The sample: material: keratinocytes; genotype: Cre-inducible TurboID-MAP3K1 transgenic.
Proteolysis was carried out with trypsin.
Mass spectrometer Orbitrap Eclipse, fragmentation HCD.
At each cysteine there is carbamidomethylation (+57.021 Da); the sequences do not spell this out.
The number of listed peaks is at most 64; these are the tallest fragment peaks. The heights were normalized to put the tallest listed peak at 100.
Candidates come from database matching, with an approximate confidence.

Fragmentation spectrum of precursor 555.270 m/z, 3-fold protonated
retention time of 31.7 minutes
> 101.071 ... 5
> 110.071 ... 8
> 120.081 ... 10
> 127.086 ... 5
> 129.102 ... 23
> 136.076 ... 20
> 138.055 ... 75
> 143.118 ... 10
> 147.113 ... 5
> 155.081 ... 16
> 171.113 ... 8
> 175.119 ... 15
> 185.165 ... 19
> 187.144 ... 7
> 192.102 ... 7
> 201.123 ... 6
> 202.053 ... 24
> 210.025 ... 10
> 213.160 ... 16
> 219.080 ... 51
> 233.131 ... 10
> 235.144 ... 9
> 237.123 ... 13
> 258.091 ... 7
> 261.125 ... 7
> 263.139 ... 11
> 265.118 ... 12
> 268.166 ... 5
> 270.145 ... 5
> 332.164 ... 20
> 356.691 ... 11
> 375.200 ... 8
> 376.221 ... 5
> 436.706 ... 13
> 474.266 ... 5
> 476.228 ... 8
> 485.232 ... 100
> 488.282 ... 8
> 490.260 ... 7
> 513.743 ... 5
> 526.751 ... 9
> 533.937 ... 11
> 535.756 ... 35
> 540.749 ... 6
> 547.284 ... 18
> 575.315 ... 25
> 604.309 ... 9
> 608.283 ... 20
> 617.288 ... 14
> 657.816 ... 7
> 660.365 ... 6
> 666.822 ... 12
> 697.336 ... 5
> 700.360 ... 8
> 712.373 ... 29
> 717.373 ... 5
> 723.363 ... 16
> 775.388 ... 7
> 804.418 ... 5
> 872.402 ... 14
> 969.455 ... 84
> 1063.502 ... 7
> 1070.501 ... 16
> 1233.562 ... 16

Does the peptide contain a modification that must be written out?
Yes, list oxidation on M2.

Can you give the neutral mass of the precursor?
In daltons, 1662.788, from (m/z − 1.00728) × 3.

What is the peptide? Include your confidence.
{"AM(+15.99)LVYTPCHSLAER": "99%"}

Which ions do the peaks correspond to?
175.119: y1 +R
375.200: y3 +AE
488.282: y4 +L
575.315: y5 +S
712.373: y6 +H
356.691: y6 2+
872.402: y7 +C
436.706: y7 2+
969.455: y8 +P
485.232: y8 2+
1070.501: y9 +T
535.756: y9 2+
1233.562: y10 +Y
617.288: y10 2+
666.822: y11 2+ +V
723.363: y12 2+ +L
219.080: b2 +AM(+15.99)
332.164: b3 +L
476.228: y8-H2O 2+
526.751: y9-H2O 2+
608.283: y10-H2O 2+
657.816: y11-H2O 2+
155.081: b2-CH4SO
268.166: b3-CH4SO
533.937: precursor-CH4SO 3+
185.165: int. LV-CO
201.123: int. SL
213.160: int. LV
233.131: int. M(+15.99)L-CO
235.144: int. VY-CO
237.123: int. YT-CO
258.091: int. PC
261.125: int. M(+15.99)L
263.139: int. VY
265.118: int. YT
376.221: int. LVY
110.071: H immonium
136.076: Y immonium

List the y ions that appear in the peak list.
y1, y3, y4, y5, y6, y7, y8, y9, y10, y11 and y12.

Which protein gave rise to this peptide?
Mitogen-activated protein kinase kinase kinase 1 (Map3k1, P53349), residues 656 to 669.

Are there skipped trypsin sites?
It has none.